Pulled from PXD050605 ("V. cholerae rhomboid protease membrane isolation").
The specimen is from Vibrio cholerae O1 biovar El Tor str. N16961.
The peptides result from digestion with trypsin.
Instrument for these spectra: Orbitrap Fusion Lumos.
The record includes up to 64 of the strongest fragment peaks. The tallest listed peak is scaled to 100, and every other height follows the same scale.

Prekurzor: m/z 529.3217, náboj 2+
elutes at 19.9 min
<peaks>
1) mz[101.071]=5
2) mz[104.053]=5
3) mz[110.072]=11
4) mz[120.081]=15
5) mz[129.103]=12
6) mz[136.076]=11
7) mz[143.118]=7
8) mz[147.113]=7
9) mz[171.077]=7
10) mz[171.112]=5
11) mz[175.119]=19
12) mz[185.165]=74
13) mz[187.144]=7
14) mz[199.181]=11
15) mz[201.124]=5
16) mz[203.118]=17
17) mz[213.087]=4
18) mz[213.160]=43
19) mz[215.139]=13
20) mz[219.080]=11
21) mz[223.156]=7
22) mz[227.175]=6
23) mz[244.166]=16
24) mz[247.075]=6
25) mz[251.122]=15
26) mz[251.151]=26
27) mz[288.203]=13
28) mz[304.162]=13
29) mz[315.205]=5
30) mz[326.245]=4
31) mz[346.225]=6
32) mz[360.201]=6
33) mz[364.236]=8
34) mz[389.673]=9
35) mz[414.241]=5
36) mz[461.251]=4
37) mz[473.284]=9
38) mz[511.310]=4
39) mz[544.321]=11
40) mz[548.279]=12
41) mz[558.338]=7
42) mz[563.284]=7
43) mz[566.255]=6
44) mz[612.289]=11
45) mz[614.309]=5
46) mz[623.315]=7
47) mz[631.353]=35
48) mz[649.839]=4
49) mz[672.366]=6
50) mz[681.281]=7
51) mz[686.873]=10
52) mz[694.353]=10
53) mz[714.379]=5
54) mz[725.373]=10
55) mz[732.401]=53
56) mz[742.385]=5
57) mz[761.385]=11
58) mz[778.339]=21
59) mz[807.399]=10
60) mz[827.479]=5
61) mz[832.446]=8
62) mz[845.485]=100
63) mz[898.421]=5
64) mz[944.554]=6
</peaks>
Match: LVLTSALQGR (prob. 99%)
PTMs: none | Molecular formula: C46H84N14O14 | Calculated monoisotopic mass: 1056.6291 Da | Precursor mass error: -0.3 ppm | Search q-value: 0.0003
Peak assignments: 845.485 is y8, 185.165 is a2, 732.401 is y7, 213.160 is b2, 631.353 is y6, 175.119 is y1, 215.139 is internal LT, 544.321 is y5, 473.284 is y4, 187.144 is internal LT-CO, 360.201 is y3, 944.554 is y9, 827.479 is y8-H2O, 101.071 is Q immonium, 414.241 is y8-H2O²⁺, 326.245 is b3